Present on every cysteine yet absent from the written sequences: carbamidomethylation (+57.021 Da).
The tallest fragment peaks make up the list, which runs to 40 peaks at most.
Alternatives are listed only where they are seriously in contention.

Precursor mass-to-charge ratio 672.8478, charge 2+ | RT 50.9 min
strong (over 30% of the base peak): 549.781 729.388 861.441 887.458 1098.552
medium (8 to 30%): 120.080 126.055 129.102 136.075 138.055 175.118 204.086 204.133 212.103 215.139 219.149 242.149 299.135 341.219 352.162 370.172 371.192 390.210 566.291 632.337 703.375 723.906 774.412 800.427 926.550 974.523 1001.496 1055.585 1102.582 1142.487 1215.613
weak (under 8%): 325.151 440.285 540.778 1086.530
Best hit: VFPNSAPLEGGTR
Match confidence: high, 99%
Close rivals: nothing close
Mods: none; Calculated monoisotopic mass: 1343.6834 Da; Error: -1.7 ppm; Explained intensity: 51%; Protein: Hepatocyte growth factor receptor (MET, P08581); Residues: 568-580; Species: Homo sapiens; Observed mass: 1343.681 Da; Order not shown by the fragments: V1-F2, L8-E9, G10-T12
Fragment assignments:
120.080,imm F
175.118,y1
212.103,internal PN
219.149,a2
299.135,internal PNS
370.172,internal PNSA
390.210,y4
540.778,y11-H2O²⁺
549.781,y11²⁺
632.337,y6
729.388,y7
800.427,y8
887.458,y9
1001.496,y10
1098.552,y11

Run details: Organism(s): Homo sapiens. Sample details: material: retinal pigment epithelium, organelle-enriched fraction; clinical group: no AMD (Minnesota Grading System stage 1). For digestion, trypsin was used. The experiment used Orbitrap Fusion Lumos as its mass spectrometer.